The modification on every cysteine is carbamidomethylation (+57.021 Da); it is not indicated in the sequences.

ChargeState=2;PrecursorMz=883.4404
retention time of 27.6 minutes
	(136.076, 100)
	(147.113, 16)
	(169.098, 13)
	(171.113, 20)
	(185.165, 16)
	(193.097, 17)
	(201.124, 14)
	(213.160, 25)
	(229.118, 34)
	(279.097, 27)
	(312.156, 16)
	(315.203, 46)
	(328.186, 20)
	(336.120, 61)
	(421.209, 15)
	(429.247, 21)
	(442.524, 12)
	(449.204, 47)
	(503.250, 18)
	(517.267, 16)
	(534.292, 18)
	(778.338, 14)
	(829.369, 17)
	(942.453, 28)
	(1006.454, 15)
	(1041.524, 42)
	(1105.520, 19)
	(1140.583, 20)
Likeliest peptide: LGYDLVVLDSM(ox)DNPAK - near certain, 99%
PTMs: oxidation on M11 | Formula: C77H124N18O27S | Precursor mass error: +3.3 ppm | Share of listed intensity explained: 84% | Bonds covered: 8 of 15 | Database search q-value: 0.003
Peak annotations:
ion	m/z
immonium Y	136.08
y1	147.11
internal PA	169.10
b2	171.11
internal LV-CO	185.17
y2-NH3	201.12
internal LV	213.16
internal DL	229.12
internal YD	279.10
y3	315.20
internal DLV	328.19
internal GYD	336.12
a4	421.21
y4	429.25
b4	449.20
y7	778.34
y8-CH4SO	829.37
y9-CH4SO	942.45
y9	1006.45
y10-CH4SO	1041.52
y10	1105.52

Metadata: The proteins had been digested by trypsin. Instrument: Q Exactive.